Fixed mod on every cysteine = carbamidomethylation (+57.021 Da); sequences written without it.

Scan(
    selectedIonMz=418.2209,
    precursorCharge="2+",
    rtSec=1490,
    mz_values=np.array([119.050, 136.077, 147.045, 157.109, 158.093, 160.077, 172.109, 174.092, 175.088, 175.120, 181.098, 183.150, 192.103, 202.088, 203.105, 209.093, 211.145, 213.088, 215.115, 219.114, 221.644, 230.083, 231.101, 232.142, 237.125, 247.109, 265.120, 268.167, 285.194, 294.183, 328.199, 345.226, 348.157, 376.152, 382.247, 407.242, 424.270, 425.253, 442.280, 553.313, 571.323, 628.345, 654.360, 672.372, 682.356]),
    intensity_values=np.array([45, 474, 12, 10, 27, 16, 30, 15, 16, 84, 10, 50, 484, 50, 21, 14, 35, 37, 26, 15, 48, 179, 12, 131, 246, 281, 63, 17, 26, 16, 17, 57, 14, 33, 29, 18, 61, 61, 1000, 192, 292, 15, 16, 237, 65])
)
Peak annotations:
175.12  y1 +R
232.14  y2 +G
345.23  y3 +L
442.28  y4 +P
221.64  y4++
571.32  y5 +E
672.37  y6 +T
265.12  b2 +YT
157.11  y1-H2O
158.09  y1-NH3
215.12  y2-NH3
328.20  y3-NH3
424.27  y4-H2O
425.25  y4-NH3
553.31  y5-H2O
654.36  y6-H2O
247.11  b2-H2O
376.15  b3-H2O
237.13  a2
183.15  int. PL-CO
203.11  int. TE-CO
211.15  int. PL
213.09  int. TE-H2O
231.10  int. TE
268.17  int. PLG
136.08  Y immonium
Suggested sequence: YTEPLGR
Conf.: very strong, 99%
Molecular formula: C37H58N10O12 | Error: +4.4 ppm | Share of listed intensity explained: 77% | Cleavages seen: 6 of 6 | From protein: Phytanoyl-CoA dioxygenase domain-containing protein 1 (PHYHD1, Q5SRE7) | Position in protein: 163-169 | Stretches of unproven order: none

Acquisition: Taxonomy: Homo sapiens. Method used for fragmentation: HCD.